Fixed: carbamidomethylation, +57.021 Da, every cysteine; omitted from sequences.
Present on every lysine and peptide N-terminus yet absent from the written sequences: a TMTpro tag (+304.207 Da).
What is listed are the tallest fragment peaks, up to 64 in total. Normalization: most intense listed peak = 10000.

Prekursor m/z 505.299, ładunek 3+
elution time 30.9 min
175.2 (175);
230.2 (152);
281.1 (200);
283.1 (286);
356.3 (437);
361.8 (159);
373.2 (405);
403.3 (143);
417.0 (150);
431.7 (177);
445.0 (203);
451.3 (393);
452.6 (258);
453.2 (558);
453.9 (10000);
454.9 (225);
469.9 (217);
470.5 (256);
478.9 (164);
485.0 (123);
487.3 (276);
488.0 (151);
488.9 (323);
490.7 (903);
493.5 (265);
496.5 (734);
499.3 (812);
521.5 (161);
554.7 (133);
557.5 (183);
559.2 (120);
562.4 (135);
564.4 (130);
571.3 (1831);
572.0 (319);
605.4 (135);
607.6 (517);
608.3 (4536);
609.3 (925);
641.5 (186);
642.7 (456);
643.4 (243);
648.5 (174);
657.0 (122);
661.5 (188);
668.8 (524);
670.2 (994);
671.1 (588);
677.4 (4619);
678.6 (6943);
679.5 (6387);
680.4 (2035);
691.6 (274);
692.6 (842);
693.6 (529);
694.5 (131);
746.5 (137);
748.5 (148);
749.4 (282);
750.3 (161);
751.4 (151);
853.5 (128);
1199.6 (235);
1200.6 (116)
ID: TSDTKPTR (very high, 99%)
PTMs: only the fixed ones | Theoretical neutral mass: 1512.8757 Da | Backbone bonds with an ion: 3 of 7 | Protein's organism: Homo sapiens
Peak annotations:
| m/z | ion |
|---|---|
| 356.3 | y3-NH3 |
| 373.2 | y3 |
| 445.0 | y5-H2O^2+ |
| 453.9 | y5^2+ |
| 499.3 | parent-H2O^3+ |
| 571.3 | b5^2+ |
| 608.3 | b3 |
| 609.3 | b3 isotope |
| 670.2 | b7^2+ |

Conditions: Sample organism: Homo sapiens. Experimental condition: strain: HEK293; material: streptavidin pulldown of cell lysate; extract: biotinylated proteins (BASU proximity labelling, streptavidin enrichment); mixed conditions: ZIKV sfRNA-BoxB or control RNA motif, Zika virus or mock infection. The digesting enzyme was trypsin. Which instrument and fragmentation? Q Exactive HF and CID. Fragments were measured at unit resolution, so match them within 0.5 m/z.